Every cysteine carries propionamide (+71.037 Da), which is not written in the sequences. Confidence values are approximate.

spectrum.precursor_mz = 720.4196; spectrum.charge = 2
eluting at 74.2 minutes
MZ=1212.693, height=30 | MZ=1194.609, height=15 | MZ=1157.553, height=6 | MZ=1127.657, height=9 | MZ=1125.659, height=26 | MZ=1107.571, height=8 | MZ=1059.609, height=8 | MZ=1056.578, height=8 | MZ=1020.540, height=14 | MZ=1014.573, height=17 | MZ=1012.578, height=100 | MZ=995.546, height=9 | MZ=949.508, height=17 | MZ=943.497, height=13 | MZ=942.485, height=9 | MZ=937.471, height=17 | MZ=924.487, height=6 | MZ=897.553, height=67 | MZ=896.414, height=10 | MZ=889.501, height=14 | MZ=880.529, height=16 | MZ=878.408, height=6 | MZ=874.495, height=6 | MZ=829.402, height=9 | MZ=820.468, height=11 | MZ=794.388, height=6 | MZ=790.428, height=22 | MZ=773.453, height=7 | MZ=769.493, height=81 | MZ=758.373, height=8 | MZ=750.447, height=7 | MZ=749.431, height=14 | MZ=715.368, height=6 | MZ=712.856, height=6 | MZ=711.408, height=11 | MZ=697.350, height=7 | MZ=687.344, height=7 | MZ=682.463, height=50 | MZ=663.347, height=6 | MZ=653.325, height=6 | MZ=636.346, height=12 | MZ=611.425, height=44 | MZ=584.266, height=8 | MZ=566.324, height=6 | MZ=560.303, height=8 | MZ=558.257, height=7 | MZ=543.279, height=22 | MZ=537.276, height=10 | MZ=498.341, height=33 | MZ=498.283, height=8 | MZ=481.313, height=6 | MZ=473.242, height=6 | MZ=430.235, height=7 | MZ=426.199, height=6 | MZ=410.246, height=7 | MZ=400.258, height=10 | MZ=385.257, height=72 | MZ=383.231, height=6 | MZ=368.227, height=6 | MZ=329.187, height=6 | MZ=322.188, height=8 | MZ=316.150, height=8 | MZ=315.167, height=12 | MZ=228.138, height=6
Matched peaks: 1012.578 (y9), 769.493 (y7), 385.257 (y3), 897.553 (y8), 682.463 (y6), 611.425 (y5), 498.341 (y4), 1212.693 (y11), 1125.659 (y10), 543.279 (b6), 880.529 (y8-NH3), 315.167 (b4), 711.408 (p-H2O++), 995.546 (y9-NH3), 829.402 (b9), 942.485 (b10), 758.373 (b8), 498.283 (y9-NH3++), 316.150 (internal SLD), 410.246 (b5-H2O), 228.138 (b3), 368.227 (y3-NH3), 481.313 (y4-NH3), 924.487 (b10-H2O), 653.325 (b7-H2O)
ID: AGVSLDQSALLPLR, 0.99
Calculated monoisotopic mass: 1438.8144 Da | Mass error: +7.1 ppm | Intensity explained: 64% | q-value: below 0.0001 | Protein: Adenylate cyclase type 9 (ADCY9, O60503) | Residues: 703-716 | Organism: Homo sapiens | Observed mass: 1438.825 Da | Peptide ends: one end was not made by the enzyme | Residues whose order the peaks leave open: A1-V3, P12-R14

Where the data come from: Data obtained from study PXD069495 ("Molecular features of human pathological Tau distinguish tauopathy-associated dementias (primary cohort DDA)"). The sample under study is from Homo sapiens. enzyme=trypsin. Spectrometer: timsTOF Pro.